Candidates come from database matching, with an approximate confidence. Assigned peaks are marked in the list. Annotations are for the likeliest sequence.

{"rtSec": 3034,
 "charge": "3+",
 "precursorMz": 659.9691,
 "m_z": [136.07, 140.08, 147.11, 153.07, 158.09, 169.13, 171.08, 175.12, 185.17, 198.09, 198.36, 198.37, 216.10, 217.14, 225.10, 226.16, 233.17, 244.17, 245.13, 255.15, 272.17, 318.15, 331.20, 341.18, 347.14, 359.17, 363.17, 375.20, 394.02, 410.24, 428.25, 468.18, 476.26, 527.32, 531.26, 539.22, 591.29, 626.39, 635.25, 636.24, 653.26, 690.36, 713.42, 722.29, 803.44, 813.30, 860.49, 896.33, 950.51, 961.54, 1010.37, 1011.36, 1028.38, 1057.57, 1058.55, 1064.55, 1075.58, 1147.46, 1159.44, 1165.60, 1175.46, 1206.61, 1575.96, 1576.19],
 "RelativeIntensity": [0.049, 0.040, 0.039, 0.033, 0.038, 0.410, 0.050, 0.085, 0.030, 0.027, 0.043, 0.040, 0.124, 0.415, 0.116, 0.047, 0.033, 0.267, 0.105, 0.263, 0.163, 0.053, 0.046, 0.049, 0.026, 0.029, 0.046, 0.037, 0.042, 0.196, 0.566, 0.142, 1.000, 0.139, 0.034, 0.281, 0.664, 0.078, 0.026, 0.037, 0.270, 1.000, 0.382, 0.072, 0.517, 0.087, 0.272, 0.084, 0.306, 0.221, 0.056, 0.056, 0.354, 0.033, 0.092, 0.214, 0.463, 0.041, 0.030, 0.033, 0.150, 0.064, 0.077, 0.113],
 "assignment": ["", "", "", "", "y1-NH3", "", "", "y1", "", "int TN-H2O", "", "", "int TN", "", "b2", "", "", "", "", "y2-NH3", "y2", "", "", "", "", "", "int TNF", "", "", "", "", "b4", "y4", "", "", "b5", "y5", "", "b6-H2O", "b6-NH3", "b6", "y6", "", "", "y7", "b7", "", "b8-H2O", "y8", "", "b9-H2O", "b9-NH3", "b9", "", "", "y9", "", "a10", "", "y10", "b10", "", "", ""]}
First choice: HSENANC(cam)TNFLVDGFPR (prob. 99%)
Modified residues: carbamidomethylation on C7
Elemental formula: C84H124N26O28S
Precursor error: +2.8 ppm
Neutral mass: 1976.885 Da
Order not fixed by the main ion series: H1-S2, E3-N4, G14-F15
Looks chimeric with: IMNTFSVVPSPK (2+), giving 147.11 y1 | 244.17 y2 | 245.13 b2 | 331.20 y3 | 359.17 b3 | 428.25 y4 | 527.32 y5 | 626.39 y6 | 713.42 y7 | 860.49 y8 | 961.54 y9 | 1075.58 y10 | 1206.61 y11

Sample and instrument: The sample was prepared from Schistosoma mansoni. Conditions of this sample: material: esophageal fragment; time: adult, 45 days after mouse infection. Enzyme used for proteolysis: trypsin.